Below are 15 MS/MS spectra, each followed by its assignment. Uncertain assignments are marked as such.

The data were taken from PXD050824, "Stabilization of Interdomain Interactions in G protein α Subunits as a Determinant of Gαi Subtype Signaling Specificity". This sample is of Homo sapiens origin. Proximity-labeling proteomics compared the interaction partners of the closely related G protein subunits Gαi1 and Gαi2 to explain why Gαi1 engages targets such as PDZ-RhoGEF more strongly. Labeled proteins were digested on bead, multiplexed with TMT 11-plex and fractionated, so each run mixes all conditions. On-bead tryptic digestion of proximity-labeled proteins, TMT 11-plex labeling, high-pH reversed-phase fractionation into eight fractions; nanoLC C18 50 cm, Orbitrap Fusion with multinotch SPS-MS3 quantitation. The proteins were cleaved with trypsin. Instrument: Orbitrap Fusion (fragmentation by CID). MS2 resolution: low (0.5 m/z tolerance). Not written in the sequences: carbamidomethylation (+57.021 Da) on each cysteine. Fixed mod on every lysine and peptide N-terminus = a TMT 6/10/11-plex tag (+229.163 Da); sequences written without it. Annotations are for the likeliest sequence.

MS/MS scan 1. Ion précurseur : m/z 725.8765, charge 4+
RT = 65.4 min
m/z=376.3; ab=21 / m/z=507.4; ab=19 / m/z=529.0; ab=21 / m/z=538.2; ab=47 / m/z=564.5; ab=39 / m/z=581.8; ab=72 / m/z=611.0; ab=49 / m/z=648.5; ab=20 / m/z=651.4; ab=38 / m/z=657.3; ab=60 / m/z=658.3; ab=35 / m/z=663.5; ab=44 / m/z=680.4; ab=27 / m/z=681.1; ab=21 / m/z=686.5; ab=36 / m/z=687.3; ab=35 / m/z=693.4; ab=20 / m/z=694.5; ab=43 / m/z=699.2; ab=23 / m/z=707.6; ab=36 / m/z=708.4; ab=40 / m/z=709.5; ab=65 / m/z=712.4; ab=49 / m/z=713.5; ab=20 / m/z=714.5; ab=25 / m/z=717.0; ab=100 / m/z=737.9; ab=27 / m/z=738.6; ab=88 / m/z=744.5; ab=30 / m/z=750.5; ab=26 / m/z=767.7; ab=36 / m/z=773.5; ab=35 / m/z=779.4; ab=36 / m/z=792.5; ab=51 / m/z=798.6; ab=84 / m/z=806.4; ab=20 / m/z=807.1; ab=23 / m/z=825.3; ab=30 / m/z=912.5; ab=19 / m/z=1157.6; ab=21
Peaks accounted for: {"y1 +K": 376.3, "y3 +GM": 564.5, "y4 +S": 651.4, "y6 +SS": 825.3, "y7 +S": 912.5, "y10 +SGT": 1157.6, "b11++": 694.5, "b12++ +S": 737.9, "b13++ +H": 806.4, "b13+++": 538.2, "b14+++ +M": 581.8, "b15+++ +S": 611.0, "b17+++ +GT": 663.5, "b20+++ +SSS": 750.5, "b21+++ +S": 779.4, "b22+++ +G": 798.6, "y2 or y8++": 507.4}
Putative peptide: AKSPISSGSGGSHMSGTSSSSGMK isolated at M+1
Certainty: 99%
Species: Homo sapiens; Stretches of unproven order: A1-G11, G16-T17

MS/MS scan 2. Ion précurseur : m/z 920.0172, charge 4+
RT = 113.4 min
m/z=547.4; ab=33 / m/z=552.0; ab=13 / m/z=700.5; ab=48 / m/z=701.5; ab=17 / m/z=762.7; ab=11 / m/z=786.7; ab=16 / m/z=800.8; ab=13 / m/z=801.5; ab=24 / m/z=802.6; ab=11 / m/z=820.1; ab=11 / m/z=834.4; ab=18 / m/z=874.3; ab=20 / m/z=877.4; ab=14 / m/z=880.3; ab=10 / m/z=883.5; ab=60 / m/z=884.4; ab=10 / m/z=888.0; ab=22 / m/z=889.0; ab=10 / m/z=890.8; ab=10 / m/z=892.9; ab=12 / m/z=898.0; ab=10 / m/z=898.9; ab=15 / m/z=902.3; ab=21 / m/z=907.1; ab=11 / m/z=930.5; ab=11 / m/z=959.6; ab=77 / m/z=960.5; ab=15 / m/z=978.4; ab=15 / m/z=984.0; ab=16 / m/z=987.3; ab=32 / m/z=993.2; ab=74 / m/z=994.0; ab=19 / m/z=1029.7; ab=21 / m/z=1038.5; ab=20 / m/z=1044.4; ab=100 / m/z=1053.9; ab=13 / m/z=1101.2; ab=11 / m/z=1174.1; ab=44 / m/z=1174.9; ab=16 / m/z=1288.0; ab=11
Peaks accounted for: {"y4": 700.5, "y5 +T": 801.5, "y6 +E": 930.5, "y19++": 1288.0, "b3 +AMD": 547.4, "b6++ +TPK": 552.0, "b11++": 786.7, "b15+++": 762.7, "b17+++ +NT": 834.4, "b18+++ +F": 883.5, "b20+++ +VE": 959.6, "b21+++ +T": 993.2, "b24+++ +PVQ": 1101.2, "y7 or b13++": 1029.7, "y4 isotope": 701.5, "y5 isotope": 802.6}
Putative peptide: AMDTPKPAVSDEKNINTFVETPVQK isolated at M+1
Certainty: 95%
Species: Homo sapiens; Stretches of unproven order: A1-D3, T4-K6, P7-D11, E12-I15, N16-T17, P22-Q24

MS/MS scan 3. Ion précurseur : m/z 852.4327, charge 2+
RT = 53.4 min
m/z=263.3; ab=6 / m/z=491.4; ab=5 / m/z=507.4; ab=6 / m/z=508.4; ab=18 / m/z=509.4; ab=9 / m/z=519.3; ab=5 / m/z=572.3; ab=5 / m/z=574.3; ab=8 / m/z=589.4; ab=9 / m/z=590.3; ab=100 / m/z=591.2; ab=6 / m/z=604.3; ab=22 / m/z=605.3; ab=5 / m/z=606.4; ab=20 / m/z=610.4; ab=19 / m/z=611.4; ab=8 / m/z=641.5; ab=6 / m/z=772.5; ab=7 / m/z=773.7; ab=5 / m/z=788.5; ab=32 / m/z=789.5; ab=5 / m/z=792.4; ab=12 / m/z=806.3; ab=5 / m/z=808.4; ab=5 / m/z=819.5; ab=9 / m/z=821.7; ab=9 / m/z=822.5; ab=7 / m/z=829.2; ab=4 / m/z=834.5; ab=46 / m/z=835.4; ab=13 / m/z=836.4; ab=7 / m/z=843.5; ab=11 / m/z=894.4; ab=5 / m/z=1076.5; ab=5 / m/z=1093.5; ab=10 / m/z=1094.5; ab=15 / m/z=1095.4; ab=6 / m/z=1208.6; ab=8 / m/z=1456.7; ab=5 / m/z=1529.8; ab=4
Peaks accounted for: {"y8": 894.4, "y10 +QA": 1093.5, "y11 +D": 1208.6, "b3 +HQD": 610.4, "y5-H2O": 589.4, "y5-NH3": 590.3, "y10-NH3": 1076.5, "b5-NH3": 792.4, "y5-NH3 isotope": 591.2, "b3 isotope": 611.4}
Putative peptide: HQDQAVTSSAHHR isolated at M+1
Certainty: 60%
Could also be: something unlisted 40%

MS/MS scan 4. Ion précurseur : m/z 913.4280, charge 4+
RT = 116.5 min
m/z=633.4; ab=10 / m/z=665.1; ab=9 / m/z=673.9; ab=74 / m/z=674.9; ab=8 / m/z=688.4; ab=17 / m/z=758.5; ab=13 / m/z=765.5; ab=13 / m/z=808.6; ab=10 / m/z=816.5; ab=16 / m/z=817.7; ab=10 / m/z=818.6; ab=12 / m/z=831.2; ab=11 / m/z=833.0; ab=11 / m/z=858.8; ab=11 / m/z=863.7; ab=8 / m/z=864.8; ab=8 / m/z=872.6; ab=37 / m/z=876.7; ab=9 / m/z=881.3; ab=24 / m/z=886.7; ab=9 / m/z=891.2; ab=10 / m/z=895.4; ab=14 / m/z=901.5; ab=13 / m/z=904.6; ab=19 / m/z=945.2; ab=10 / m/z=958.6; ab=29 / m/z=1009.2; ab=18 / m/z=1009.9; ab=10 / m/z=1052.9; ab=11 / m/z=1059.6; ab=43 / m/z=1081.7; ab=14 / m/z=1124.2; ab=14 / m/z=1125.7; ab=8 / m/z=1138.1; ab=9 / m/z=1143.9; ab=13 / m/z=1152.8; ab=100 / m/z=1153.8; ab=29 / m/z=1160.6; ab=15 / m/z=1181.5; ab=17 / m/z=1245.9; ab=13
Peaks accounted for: {"y7": 818.6, "y14++": 765.5, "y16++ +IT": 872.6, "y18++ +TA": 958.6, "y19++ +T": 1009.2, "y20++ +T": 1059.6, "y21++ +E": 1124.2, "y22++ +G": 1152.8, "y23++ +W": 1245.9, "b4": 688.4, "b5 +Q": 816.5, "b8 +DDN": 1160.6, "b9++ +W": 673.9, "b5 isotope": 817.7}
Putative peptide: TEEVQDDNWGETTTAITGTSEHSISQEDIAR isolated at M+1
Certainty: 90%
Species: Homo sapiens; Stretches of unproven order: T1-V4, D6-N8, T14-A15, I16-T17, G18-I24, S25-R31

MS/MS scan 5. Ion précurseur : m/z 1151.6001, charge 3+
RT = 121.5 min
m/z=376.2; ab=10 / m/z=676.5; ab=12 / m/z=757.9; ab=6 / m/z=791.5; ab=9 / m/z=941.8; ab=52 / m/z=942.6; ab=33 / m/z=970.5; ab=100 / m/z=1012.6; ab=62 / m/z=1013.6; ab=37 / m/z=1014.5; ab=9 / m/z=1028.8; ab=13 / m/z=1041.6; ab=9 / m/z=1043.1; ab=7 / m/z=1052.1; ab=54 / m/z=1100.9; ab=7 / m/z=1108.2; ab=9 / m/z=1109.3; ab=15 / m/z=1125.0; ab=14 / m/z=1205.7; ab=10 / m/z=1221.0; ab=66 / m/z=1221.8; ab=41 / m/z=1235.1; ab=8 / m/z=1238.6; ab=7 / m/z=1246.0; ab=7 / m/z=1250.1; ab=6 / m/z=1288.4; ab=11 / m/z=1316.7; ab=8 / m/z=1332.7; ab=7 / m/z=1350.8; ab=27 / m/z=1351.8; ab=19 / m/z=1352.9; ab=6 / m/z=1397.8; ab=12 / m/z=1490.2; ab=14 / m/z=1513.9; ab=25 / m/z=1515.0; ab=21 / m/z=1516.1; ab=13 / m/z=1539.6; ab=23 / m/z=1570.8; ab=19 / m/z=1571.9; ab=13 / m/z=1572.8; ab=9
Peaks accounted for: {"y1 +K": 376.2, "y6": 791.5, "y8 +YS": 1041.6, "y11 +N[+0.9840]IQ": 1397.8, "y16++": 970.5, "y17++ +Y": 1052.1, "y20++ +PQI": 1221.0, "b9": 1012.6, "b12 +PQI": 1350.8, "b13 +Y": 1513.9, "b14 +G": 1570.8, "b18++": 1028.8, "b22++": 1288.4, "b27++": 1490.2, "b28++ +V": 1539.6, "y17-H2O++": 1043.1, "b12-H2O": 1332.7, "b8 or y15++": 941.8, "b9 isotope": 1013.6, "b12 isotope": 1351.8, "b13 isotope": 1515.0, "b14 isotope": 1571.9}
Putative peptide: GPTSGPQSAPQIYGPPQYN[+0.9840]IQYSSSAAVK
Certainty: 60%
Could also be: GPTSGPQ[+0.9840]SAPQIYGPPQYNIQYSSSAAVK 10%; GPTSGPQSAPQIYGPPQYNIQ[+0.9840]YSSSAAVK 10%; something unlisted 20%
The site of the modification is ambiguous.

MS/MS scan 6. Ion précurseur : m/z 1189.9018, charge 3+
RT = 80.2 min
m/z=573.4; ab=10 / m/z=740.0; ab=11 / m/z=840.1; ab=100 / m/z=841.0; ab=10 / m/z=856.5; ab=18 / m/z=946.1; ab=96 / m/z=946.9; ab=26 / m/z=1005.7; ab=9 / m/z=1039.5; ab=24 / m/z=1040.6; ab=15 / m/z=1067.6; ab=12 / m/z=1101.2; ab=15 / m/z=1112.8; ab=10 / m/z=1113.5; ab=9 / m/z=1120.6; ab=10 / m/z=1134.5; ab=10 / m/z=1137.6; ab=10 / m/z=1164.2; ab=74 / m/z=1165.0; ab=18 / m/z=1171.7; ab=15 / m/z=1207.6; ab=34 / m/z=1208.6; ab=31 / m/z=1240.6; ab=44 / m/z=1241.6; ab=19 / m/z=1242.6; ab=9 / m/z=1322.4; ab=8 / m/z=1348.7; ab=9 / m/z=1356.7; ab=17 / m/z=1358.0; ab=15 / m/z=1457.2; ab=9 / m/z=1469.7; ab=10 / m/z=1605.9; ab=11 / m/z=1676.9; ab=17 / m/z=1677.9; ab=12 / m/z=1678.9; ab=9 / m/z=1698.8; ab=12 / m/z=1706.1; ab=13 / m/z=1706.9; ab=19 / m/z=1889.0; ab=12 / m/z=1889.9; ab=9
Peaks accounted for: {"y11": 1207.6, "y12 +D": 1322.4, "y13++ +R": 740.0, "y15++ +AE": 840.1, "y17++ +PD": 946.1, "y21++": 1164.2, "y24++ +QQ[+0.9840]Q": 1356.7, "y26++ +PE": 1469.7, "y30++": 1605.9, "b5": 573.4, "b8 +GPE": 856.5, "b10 +QQ[+0.9840]": 1113.5, "b25++": 1358.0, "y11 isotope": 1208.6}
Putative peptide: GAGSAGPEQQ[+0.9840]QPPLEPDAERDAGPEQAQTSYR
Certainty: 20%
Could also be: GAGSAGPEQ[+0.9840]QQPPLEPDAERDAGPEQAQTSYR 15%; GAGSAGPEQQQPPLEPDAERDAGPEQAQ[+0.9840]TSYR 15%; GAGSAGPEQQQPPLEPDAERDAGPEQAQTSYR isolated at M+1 15%; something unlisted 35%

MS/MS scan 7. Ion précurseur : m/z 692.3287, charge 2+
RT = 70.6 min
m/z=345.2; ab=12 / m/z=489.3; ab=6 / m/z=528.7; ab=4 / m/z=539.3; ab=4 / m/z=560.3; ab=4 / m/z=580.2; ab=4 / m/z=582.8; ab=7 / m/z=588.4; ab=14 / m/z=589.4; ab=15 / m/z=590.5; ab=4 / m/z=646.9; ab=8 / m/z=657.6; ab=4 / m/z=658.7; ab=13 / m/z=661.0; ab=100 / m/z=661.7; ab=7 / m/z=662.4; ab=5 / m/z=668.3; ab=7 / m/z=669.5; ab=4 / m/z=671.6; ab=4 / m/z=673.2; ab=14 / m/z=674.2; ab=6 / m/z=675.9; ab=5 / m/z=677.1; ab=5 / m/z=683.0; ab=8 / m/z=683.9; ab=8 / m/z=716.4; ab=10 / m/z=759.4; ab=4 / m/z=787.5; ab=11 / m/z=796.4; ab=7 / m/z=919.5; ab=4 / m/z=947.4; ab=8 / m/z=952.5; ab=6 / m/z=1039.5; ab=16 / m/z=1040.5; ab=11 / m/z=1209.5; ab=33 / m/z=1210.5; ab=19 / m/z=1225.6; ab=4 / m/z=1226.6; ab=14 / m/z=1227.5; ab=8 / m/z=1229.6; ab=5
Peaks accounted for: {"y5": 668.3, "y6 +Q": 796.4, "y8 +GV": 952.5, "y9 +S": 1039.5, "b1 +D": 345.2, "b3 +SG": 489.3, "b4 +V": 588.4, "b5 +Q": 716.4, "b6 +A": 787.5, "b7 +C": 947.4, "b9 +FN[+0.9840]": 1209.5, "y4-NH3": 580.2, "a4": 560.3, "a6": 759.4, "a7": 919.5, "y9 isotope": 1040.5, "b9 isotope": 1210.5}
Putative peptide: DSGVQACFN[+0.9840]R
Certainty: 98%
Species: Homo sapiens; Stretches of unproven order: F8-N9

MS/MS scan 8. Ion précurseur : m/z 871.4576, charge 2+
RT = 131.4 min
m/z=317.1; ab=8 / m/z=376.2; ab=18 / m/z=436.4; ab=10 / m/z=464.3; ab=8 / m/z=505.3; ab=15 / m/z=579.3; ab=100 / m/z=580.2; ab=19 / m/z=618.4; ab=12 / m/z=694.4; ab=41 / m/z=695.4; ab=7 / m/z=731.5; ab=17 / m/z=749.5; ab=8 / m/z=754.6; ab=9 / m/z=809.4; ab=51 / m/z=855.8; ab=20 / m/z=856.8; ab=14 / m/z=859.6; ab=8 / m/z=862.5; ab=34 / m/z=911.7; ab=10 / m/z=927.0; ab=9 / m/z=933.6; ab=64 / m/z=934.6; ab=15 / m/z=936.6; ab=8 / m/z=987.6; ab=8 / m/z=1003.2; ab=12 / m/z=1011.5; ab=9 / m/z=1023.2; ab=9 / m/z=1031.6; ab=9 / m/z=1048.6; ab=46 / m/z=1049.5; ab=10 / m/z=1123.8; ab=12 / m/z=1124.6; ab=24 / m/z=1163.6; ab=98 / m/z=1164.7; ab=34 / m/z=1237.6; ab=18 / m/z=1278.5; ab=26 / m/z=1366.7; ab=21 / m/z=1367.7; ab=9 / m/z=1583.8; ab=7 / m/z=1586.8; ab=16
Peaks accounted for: {"y1 +K": 376.2, "y2 +E": 505.3, "y3 +I": 618.4, "y4 +L": 731.5, "y6 +AM": 933.6, "y7 +D": 1048.6, "y8 +D": 1163.6, "y9 +N[+0.9840]": 1278.5, "b1 +S": 317.1, "b2 +F": 464.3, "b3 +N[+0.9840]": 579.3, "b4 +D": 694.4, "b5 +D": 809.4, "b7 +AM": 1011.5, "b8 +L": 1124.6, "b9 +I": 1237.6, "b10 +E": 1366.7, "y7-NH3": 1031.6, "a2": 436.4, "b3 isotope": 580.2, "b4 isotope": 695.4, "y6 isotope": 934.6, "y7 isotope": 1049.5, "y8 isotope": 1164.7, "b10 isotope": 1367.7}
Putative peptide: SFN[+0.9840]DDAMLIEK
Certainty: 99%
Species: Homo sapiens; Stretches of unproven order: A6-M7

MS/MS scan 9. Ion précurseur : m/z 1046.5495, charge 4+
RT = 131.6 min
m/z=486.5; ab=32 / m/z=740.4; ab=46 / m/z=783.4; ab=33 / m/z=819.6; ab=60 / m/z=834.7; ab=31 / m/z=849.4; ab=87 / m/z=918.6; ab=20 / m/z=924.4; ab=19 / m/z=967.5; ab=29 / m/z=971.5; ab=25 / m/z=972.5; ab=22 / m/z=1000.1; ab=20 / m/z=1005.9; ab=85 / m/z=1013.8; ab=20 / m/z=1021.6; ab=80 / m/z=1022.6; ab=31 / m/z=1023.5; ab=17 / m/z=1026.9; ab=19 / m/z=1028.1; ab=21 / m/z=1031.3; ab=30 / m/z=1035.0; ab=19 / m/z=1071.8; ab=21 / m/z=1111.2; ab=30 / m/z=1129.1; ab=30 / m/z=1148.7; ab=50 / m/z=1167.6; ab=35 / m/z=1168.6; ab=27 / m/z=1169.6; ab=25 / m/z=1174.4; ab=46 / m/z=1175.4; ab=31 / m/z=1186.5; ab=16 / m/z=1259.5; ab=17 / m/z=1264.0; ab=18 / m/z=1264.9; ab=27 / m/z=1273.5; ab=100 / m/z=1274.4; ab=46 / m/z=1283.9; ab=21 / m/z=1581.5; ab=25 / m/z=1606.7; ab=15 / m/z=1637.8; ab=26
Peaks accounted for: {"y7": 740.4, "y10 +PAL": 1021.6, "y11 +F": 1168.6, "y15": 1637.8, "y15++": 819.6, "y17++ +PT": 918.6, "y30++": 1606.7, "b5++": 486.5, "b18++": 1174.4, "b18+++": 783.4, "b20++ +PT": 1273.5, "b20+++": 849.4, "b23+++ +PQE": 967.5, "b24+++ +D": 1005.9, "b25++ +F": 1581.5, "b29+++": 1167.6, "b30+++ +G": 1186.5, "y9 or b22+++": 924.4, "b7-NH3 or b28+++": 1148.7, "y10 isotope": 1022.6, "y11 isotope": 1169.6}
Putative peptide: SAPKEPPGLPRPLGSFPCPTPQEDFPALGGPCPPR isolated at M+1
Certainty: 90%
Species: Homo sapiens; Stretches of unproven order: S1-E5, P6-C18, P19-T20, P21-E23, P26-L28, P31-R35

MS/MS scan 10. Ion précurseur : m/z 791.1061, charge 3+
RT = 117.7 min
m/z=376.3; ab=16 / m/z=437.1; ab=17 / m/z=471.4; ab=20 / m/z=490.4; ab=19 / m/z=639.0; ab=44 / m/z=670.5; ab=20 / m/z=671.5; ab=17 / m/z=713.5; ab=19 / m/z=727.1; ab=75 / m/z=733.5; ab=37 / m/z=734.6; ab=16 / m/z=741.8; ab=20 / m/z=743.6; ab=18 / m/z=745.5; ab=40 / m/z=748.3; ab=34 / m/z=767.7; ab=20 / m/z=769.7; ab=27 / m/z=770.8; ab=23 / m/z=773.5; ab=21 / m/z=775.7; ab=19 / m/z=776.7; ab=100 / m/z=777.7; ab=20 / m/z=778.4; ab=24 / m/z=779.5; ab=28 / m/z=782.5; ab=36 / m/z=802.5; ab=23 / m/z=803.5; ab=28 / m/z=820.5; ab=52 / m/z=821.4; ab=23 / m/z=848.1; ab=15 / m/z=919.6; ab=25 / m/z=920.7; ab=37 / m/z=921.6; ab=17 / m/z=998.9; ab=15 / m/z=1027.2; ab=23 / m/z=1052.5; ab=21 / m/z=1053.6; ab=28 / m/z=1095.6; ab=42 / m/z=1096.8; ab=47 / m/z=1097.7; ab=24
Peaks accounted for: {"y1 +K": 376.3, "y2 +N": 490.4, "y4 +N[+0.9840]Q": 733.5, "y5 +S": 820.5, "y6 +V": 919.6, "y9++ +PFI": 639.0, "b2 +QI": 471.4, "b8": 1095.6, "b10++ +PF": 670.5, "b11++ +I": 727.1, "b12++ +V": 776.7, "y5-H2O": 802.5, "y11++ or b12-H2O++": 767.7, "y4 isotope": 734.6, "y5 isotope": 821.4}
Putative peptide: QIPAAQEQPFIVSN[+0.9840]QNK
Certainty: 45%
Could also be: QIPAAQEQPFIVSNQ[+0.9840]NK 40%; QIPAAQEQPFIVSNQN[+0.9840]K 15%
The site of the modification is ambiguous.
Species: Homo sapiens

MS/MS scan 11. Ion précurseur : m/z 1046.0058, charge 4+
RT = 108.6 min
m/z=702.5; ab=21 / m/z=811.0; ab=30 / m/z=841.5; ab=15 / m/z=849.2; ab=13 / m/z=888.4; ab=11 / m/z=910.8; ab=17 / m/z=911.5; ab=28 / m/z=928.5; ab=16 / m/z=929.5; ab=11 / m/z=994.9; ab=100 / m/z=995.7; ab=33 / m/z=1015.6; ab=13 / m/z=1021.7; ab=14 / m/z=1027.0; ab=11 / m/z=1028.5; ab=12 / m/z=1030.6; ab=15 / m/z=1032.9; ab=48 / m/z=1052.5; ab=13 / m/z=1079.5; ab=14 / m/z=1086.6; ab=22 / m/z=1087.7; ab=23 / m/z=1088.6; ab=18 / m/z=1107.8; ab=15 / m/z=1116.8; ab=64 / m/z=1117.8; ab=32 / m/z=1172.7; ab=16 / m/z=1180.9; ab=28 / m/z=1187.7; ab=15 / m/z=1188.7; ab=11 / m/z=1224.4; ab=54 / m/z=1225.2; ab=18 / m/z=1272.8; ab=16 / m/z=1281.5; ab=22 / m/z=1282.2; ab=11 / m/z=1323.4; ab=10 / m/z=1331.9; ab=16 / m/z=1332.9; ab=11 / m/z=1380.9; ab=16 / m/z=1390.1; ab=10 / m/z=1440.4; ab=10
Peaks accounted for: {"y9": 1172.7, "y18++": 994.9, "y20++ +ED": 1116.8, "y22++ +SQ": 1224.4, "y23++ +N": 1281.5, "y24++ +T": 1331.9, "y24+++": 888.4, "b6": 841.5, "b7 +S": 928.5, "b8 +S": 1015.6, "b9 +A": 1086.6, "b10 +T": 1187.7, "b7-NH3": 911.5, "b18-H2O++": 1030.6, "y21++ or y33+++": 1180.9, "b7 isotope": 929.5, "b10 isotope": 1188.7}
Putative peptide: SPVQEASSATDTDTNSQEDPADTASVSSLSLSTGHTK isolated at M+1
Certainty: 45%
Could also be: SPVQEASSATDTDTN[+0.9840]SQEDPADTASVSSLSLSTGHTK 15%; something unlisted 40%
A deamidated peptide is hard to tell from a heavier isotope of the unmodified one.

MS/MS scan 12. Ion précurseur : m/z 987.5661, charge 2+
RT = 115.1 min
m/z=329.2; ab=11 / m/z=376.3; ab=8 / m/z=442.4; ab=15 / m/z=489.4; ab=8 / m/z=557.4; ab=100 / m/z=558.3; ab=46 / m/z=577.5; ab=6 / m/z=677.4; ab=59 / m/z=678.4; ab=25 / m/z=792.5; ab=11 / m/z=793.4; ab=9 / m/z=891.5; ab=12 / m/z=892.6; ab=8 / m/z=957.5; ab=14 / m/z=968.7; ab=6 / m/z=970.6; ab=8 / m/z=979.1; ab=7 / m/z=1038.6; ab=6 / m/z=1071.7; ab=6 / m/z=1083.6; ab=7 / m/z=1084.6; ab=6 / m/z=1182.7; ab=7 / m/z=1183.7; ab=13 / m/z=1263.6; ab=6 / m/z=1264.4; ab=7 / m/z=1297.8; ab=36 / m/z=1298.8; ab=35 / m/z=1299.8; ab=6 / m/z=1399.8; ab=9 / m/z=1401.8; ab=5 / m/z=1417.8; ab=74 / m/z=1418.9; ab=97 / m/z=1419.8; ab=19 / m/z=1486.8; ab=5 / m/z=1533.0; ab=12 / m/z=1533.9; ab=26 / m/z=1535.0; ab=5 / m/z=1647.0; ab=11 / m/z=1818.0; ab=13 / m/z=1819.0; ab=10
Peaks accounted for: {"y1 +K": 376.3, "y2 +L": 489.4, "y4 +TS": 677.4, "y5 +D": 792.5, "y6 +V": 891.5, "y11": 1417.8, "y12 +N[+0.9840]": 1533.0, "b1 +V": 329.2, "b2 +L": 442.4, "b3 +N[+0.9840]": 557.4, "b8": 1083.6, "b9 +V": 1182.7, "b10 +D": 1297.8, "y11-H2O": 1399.8, "b3 isotope": 558.3, "y4 isotope": 678.4, "y6 isotope": 892.6, "b10 isotope": 1298.8}
Putative peptide: VLN[+0.9840]GNQQVVDTSLK
Certainty: 98%
Species: Homo sapiens; Stretches of unproven order: G4-V8, T11-S12

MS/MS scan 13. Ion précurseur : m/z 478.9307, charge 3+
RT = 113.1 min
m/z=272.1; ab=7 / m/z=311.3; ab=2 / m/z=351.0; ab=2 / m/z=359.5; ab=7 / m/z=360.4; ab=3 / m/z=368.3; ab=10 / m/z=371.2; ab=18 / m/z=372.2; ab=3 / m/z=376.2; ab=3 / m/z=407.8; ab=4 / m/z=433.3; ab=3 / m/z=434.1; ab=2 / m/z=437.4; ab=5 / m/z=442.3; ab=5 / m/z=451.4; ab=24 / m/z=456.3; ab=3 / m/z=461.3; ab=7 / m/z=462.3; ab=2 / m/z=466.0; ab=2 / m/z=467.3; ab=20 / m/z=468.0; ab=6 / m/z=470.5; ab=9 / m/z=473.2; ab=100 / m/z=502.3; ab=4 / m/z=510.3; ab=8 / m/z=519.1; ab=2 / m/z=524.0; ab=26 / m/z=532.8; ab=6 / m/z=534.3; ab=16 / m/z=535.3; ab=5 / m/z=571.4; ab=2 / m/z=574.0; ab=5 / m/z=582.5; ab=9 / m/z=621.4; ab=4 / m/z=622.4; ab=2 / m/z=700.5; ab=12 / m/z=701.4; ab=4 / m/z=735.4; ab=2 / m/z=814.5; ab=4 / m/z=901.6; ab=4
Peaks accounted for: {"y2 +PR": 272.1, "y3 +V": 371.2, "y4 +Y": 534.3, "y5 +S": 621.4, "y5++": 311.3, "y6 +N": 735.4, "y6++": 368.3, "b2 +LL": 456.3, "b3 +N[+0.9840]": 571.4, "b4 +E": 700.5, "b5 +N": 814.5, "b5++": 407.8, "b6 +S": 901.6, "b6++": 451.4, "b7++ +Y": 532.8, "b8++ +V": 582.5, "b6-H2O++": 442.3, "b7-H2O++": 524.0, "p-H2O+++": 473.2, "y3 isotope": 372.2, "y4 isotope": 535.3, "y5 isotope": 622.4, "b4 isotope": 701.4}
Putative peptide: LLN[+0.9840]ENSYVPR
Certainty: 98%
Species: Homo sapiens; Stretches of unproven order: L1-L2, P9-R10

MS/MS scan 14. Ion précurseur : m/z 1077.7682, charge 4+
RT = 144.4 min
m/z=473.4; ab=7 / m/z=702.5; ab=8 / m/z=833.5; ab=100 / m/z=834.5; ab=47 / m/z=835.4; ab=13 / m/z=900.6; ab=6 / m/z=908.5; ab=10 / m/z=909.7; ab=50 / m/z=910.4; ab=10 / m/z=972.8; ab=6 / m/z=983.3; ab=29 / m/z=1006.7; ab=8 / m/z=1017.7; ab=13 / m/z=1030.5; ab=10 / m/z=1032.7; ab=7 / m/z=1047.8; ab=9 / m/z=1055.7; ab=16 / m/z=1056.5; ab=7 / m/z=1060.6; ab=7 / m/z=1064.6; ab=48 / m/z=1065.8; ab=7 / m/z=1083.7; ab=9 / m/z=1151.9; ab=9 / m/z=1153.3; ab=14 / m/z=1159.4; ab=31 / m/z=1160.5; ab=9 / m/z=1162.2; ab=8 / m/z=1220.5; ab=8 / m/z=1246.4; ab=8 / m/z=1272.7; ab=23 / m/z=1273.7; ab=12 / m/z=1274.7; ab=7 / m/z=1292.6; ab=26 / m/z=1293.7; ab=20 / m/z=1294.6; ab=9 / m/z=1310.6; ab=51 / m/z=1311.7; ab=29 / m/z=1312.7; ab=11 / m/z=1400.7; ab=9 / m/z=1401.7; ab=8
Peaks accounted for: {"y8": 833.5, "b7": 1030.5, "b8 +E": 1159.4, "b9 +I": 1272.7, "b10 +Q": 1400.7, "b13++ or y17-NH3++": 909.7, "y8 isotope": 834.5, "b8 isotope": 1160.5, "b9 isotope": 1273.7, "b10 isotope": 1401.7}
Putative peptide: NQEDSNLEIQCQEFSIPPNSDQDLNESLPPPPAELL isolated at M+1
Certainty: 55%
Could also be: something unlisted 45%

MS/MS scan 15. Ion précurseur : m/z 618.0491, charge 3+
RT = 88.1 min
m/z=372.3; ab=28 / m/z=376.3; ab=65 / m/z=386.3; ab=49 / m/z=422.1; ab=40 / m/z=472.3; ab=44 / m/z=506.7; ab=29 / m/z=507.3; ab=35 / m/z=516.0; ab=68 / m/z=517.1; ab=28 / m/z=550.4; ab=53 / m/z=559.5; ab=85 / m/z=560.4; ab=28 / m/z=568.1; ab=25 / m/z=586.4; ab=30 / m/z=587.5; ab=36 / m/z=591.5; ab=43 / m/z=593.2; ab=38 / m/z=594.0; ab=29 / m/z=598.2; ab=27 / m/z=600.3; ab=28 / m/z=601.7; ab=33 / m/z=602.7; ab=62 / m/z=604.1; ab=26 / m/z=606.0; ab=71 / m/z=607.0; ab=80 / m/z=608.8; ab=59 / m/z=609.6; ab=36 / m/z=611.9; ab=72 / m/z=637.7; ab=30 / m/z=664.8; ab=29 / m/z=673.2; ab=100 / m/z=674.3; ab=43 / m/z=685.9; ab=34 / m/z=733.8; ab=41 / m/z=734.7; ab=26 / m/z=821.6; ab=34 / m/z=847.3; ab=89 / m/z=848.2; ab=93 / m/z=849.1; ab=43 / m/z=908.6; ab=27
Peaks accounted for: {"y1 +K": 376.3, "y2 +M": 507.3, "y5 +SIN": 821.6, "y6 +S": 908.6, "b1 +K": 587.5, "b3++ +AL": 386.3, "b4++ +A": 422.1, "b5++ +T": 472.3, "b6++ +S": 516.0, "b9++ +SIN": 673.2, "b7++ or a1": 559.5, "p-H2O+++": 611.9}
Putative peptide: KALATSSINMK isolated at M+1
Certainty: 99%
Species: Homo sapiens; Stretches of unproven order: A2-L3, S7-N9